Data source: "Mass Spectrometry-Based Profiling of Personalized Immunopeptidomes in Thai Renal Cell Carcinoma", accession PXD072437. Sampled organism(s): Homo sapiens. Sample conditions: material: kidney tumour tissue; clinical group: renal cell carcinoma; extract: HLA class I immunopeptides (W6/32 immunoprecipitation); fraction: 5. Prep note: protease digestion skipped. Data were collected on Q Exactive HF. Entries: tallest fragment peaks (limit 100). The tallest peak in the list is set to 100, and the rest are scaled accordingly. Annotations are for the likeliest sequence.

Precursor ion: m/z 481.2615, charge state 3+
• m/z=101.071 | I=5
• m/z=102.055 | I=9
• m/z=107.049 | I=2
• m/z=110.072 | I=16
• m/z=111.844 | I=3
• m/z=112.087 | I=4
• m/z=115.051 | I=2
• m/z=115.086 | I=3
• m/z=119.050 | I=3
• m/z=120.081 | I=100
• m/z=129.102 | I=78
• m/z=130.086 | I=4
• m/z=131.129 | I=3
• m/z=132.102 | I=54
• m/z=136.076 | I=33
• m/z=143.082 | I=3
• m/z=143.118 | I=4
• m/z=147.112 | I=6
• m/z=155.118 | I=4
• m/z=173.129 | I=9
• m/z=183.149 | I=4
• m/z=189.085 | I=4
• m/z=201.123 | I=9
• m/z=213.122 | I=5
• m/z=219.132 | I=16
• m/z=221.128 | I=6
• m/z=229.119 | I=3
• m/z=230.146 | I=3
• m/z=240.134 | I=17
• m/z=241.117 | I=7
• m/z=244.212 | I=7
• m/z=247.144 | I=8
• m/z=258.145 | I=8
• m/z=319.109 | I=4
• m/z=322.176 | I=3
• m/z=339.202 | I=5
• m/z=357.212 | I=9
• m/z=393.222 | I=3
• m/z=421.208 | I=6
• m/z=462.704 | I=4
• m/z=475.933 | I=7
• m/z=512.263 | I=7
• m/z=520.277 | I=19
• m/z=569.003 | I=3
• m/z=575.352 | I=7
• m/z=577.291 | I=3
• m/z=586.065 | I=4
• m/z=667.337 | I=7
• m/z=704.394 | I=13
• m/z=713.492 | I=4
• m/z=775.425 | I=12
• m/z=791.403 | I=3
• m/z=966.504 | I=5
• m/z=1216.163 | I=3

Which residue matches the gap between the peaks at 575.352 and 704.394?
That is a gap of 129.042, so it matches glutamate (E) (residue mass 129.043).

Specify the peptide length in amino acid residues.
The peptide is 12 residues long.

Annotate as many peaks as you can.
132.102 -> y1 | 219.132 -> y2 | 575.352 -> y5 | 704.394 -> y6 | 775.425 -> y7 | 258.145 -> b2 | 357.212 -> b3 | 520.277 -> b4 | 667.337 -> b5 | 512.263 -> b8++ | 201.123 -> y2-H2O | 240.134 -> b2-H2O | 241.117 -> b2-NH3 | 339.202 -> b3-H2O | 230.146 -> a2 | 189.085 -> TS internal | 229.119 -> EV internal | 102.055 -> Imm-E | 112.087 -> Imm-R-NH3 | 120.081 -> Imm-F | 136.076 -> Imm-Y

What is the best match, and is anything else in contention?
#1 KEVYFAERVTSL (99%)

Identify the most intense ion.
That's Imm-F at m/z 120.081, in other words the immonium ion of phenylalanine.

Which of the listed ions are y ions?
y1, y2, y5, y6 and y7.

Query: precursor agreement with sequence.
Theoretical m/z 481.2610; mass error +1.0 ppm.